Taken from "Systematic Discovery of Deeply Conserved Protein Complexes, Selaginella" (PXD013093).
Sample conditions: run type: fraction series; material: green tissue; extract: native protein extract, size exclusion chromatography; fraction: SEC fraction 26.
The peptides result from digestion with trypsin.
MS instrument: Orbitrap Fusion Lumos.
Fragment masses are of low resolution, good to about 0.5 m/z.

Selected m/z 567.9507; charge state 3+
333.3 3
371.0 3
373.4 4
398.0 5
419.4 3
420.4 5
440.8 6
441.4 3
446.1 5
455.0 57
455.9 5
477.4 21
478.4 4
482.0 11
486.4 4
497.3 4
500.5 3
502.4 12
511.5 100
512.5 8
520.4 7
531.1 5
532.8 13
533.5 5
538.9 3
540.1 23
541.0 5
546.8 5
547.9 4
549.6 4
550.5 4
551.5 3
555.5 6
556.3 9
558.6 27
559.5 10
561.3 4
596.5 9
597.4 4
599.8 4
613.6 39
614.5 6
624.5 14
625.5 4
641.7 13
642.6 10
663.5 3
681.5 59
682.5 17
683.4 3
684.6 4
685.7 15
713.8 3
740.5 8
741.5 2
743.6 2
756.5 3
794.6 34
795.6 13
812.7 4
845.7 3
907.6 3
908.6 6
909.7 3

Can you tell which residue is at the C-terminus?
Arginine (R).

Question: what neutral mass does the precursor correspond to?
1700.830 Da, which is the difference m/z − 1.00728 multiplied by 3.

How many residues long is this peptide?
17 residues.

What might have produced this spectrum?
SPSHIAM[Oxidation]PALGFGSGTR (99%)

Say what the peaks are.
333.3 y3, 398.0 y8^2, 419.4 b8^2, 420.4 y4, 455.0 b9^2, 477.4 y5, 478.4 y5 M+1, 482.0 y10^2, 502.4 b10-H2O^2, 511.5 b10^2, 540.1 b11^2, 555.5 y11^2, 613.6 b12^2, 624.5 y6, 625.5 y6 M+1, 681.5 y7, 682.5 y7 M+1, 685.7 b14^2, 740.5 b7, 741.5 b7 M+1, 794.6 y8, 795.6 y8 M+1, 908.6 b9, 909.7 b9 M+1

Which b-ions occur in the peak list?
b7, b8, b9, b10, b11, b12 and b14.

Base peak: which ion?
The signal at m/z 511.5 corresponds to b10^2, namely the first 10 residues (SPSHIAMPAL), charge 2+.

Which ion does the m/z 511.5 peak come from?
Ion: b10^2. m/z: 511.5. Corresponds to the first 10 residues (SPSHIAMPAL), charge 2+.